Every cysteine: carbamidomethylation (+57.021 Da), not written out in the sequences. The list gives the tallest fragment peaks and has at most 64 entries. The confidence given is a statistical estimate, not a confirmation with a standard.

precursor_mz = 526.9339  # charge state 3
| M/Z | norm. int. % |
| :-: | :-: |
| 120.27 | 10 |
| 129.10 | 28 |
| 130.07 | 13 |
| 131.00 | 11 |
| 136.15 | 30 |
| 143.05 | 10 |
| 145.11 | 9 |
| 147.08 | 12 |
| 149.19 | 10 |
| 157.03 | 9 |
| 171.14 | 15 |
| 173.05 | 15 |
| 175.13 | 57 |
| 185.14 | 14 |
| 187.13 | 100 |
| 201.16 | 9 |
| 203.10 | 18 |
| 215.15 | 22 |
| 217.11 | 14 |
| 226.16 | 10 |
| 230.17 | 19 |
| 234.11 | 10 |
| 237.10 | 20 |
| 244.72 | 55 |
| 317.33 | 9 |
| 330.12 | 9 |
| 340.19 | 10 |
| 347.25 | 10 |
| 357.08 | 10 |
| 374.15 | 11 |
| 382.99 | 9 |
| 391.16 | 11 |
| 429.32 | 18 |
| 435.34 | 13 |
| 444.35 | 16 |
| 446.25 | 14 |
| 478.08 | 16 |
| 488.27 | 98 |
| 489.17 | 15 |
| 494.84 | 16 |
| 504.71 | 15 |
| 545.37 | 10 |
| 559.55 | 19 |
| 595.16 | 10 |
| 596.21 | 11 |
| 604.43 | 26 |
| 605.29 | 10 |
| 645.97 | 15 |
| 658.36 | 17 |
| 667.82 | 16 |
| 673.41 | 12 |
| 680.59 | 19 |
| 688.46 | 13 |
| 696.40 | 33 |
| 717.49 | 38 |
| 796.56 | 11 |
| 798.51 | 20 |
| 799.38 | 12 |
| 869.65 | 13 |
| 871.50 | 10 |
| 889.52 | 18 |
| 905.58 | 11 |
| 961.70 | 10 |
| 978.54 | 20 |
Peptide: TDLGHATPQGIPTDR, high
Modifications: none
Molecular formula: C66H107N21O24
Calculated mass: 1577.7798 Da
Precursor mass error: +0.1 ppm
Matched intensity: 29%
Measured neutral mass: 1577.780 Da
Fragment annotation: 488.27 y(4), 175.13 y(1), 244.72 y(4)^2+, 696.40 b(7), 978.54 b(10), 658.36 y(6), 489.17 y(4) M+1, 217.11 b(2), 391.16 y(3), 374.15 y(3)-NH3, 595.16 b(12)^2+ or b(6), 330.12 b(3)

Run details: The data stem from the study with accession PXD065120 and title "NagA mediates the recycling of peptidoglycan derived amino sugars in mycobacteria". organism=Mycolicibacterium smegmatis. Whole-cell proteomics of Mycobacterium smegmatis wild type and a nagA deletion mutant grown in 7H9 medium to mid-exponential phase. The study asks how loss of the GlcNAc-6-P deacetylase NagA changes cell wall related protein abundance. The sample: material: whole cells; medium: Middlebrook 7H9; time: mid-exponential phase (OD600 0.8); genotype: wild type. The digest was prepared with trypsin. Instrument for these spectra: Orbitrap Fusion. Fragment m/z values are accurate only to about 0.5.